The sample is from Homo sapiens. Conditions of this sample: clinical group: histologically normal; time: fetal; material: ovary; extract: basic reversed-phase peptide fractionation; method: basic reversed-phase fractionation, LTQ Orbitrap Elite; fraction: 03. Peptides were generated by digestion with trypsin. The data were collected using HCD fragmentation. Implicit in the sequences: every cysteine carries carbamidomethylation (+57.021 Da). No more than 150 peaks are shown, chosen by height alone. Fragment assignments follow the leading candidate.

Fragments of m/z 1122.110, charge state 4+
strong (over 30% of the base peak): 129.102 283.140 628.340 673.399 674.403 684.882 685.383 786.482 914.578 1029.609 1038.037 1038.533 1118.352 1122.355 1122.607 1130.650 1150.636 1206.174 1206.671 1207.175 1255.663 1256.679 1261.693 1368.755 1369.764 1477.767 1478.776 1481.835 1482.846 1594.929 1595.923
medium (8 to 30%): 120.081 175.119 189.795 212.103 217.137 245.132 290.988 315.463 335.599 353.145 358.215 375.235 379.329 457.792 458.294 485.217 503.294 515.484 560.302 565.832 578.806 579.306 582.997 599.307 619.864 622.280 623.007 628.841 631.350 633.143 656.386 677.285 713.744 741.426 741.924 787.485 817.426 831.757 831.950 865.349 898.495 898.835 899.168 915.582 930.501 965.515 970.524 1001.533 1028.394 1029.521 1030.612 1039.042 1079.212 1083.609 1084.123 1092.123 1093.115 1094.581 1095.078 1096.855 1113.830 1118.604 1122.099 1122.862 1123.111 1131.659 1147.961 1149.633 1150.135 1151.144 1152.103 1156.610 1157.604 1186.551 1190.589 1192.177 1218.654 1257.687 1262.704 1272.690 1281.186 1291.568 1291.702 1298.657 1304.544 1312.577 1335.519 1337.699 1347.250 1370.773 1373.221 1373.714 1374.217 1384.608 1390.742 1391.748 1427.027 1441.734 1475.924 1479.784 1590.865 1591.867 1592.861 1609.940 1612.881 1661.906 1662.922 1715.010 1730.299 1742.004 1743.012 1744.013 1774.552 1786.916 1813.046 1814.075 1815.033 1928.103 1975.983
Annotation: 175.119 y1 +R, 375.235 y3 +SL, 503.294 y4 +Q, 673.399 y6 +GL, 786.482 y7 +L, 914.578 y8 +K, 457.792 y8²⁺, 1029.609 y9 +D, 1130.650 y10 +T, 565.832 y10²⁺, 1261.693 y11 +M, 631.350 y11²⁺, 1390.742 y12 +E, 1477.767 y13 +S, 1590.865 y14 +I, 1661.906 y15 +A, 1038.037 y19²⁺, 1094.581 y20²⁺ +L, 1152.103 y21²⁺ +D, 245.132 b2 +ML, 358.215 b3 +L, 1156.610 b10, 578.806 b10²⁺, 1255.663 b11 +V, 628.340 b11²⁺, 1368.755 b12 +L, 684.882 b12²⁺, 1481.835 b13 +L, 741.426 b13²⁺, 1594.929 b14 +L, 1742.004 b15 +F, 1813.046 b16 +A, 1092.123 b19²⁺ +NKQ, 1149.633 b20²⁺ +D, 1206.174 b21²⁺ +L, 1347.250 b24²⁺ +PNA, 898.495 b24³⁺, 1612.881 b29²⁺, 1029.521 y19-NH3²⁺, 1083.609 b19-NH3²⁺, 217.137 a2, 1122.099 parent⁴⁺, 212.103 int(PN), 283.140 int(PNA), 485.217 int(PNAMA), 120.081 immonium F, 458.294 y8²⁺+i, 579.306 b10²⁺+i, 628.841 b11²⁺+i, 674.403 y6+i, 685.383 b12²⁺+i, 741.924 b13²⁺+i, 787.485 y7+i, 898.835 b24³⁺+i, 899.168 b24³⁺+2i, 915.582 y8+i, 1030.612 y9+i, 1038.533 y19²⁺+i, 1039.042 y19²⁺+2i, 1095.078 y20²⁺+i, 1122.355 parent⁴⁺+i, 1122.607 parent⁴⁺+2i, 1122.862 parent⁴⁺+3i, 1131.659 y10+i, 1150.135 b20²⁺+i, 1150.636 b20²⁺+2i, 1151.144 b20²⁺+3i, 1157.604 b10+i, 1206.671 b21²⁺+i, 1207.175 b21²⁺+2i, 1262.704 y11+i, 1369.764 b12+i, 1370.773 b12+2i, 1391.748 y12+i, 1478.776 y13+i, 1479.784 y13+2i, 1482.846 b13+i, 1591.867 y14+i, 1592.861 y14+2i, 1595.923 b14+i, 1662.922 y15+i, 1743.012 b15+i, 1744.013 b15+2i
Putative peptide: MLLVDELRDAVLLLFANKQDLPNAMAISEMTDKLGLQSLR
Probability: 0.90
Molecular formula: C197H334N52O60S3; Calculated monoisotopic mass: 4484.3845 Da; Share of listed intensity explained: 71%; Bonds covered: 26 of 39; Source protein: ADP-ribosylation factor 4 (ARF4, P18085); Protein positions: 110-149; Residues whose order the peaks leave open: M1-L2, V4-A10, N17-Q19, P22-A24, G35-L36, S38-L39